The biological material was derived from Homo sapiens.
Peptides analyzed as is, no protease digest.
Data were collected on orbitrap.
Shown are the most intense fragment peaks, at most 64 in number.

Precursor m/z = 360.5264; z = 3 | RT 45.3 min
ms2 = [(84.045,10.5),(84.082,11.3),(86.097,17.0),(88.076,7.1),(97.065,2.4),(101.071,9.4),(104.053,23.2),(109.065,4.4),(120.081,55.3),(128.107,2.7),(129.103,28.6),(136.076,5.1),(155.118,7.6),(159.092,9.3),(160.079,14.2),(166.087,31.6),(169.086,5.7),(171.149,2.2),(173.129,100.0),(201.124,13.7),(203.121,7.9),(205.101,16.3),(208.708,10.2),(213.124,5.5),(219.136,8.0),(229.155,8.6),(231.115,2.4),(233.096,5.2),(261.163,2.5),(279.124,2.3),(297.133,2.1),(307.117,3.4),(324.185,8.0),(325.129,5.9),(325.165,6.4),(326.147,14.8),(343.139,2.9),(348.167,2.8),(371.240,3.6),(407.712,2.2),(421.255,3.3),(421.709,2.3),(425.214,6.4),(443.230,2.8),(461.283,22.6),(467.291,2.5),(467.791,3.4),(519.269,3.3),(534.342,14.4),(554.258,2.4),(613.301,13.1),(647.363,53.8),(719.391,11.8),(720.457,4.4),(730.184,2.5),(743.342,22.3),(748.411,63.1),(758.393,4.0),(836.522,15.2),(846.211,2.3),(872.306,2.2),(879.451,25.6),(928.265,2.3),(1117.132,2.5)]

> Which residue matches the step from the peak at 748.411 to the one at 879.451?
Subtraction gives 131.040, which matches the residue mass of methionine (M) (131.040).

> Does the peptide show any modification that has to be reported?
Negative.

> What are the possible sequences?
TVMTWARSK (confident, 99%)

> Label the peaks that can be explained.
461.283 -> y4; 647.363 -> y5; 324.185 -> y5²⁺; 748.411 -> y6; 879.451 -> y7; 201.124 -> b2; 129.103 -> y1-H2O; 173.129 -> a2; 203.121 -> internal VM-CO; 205.101 -> internal MT-CO; 231.115 -> internal VM; 233.096 -> internal MT; 84.082 -> imm K-NH3; 104.053 -> imm M; 159.092 -> imm W

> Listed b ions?
b2.

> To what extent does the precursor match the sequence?
Using the theoretical m/z of 360.5271, one obtains an error of -1.8 ppm.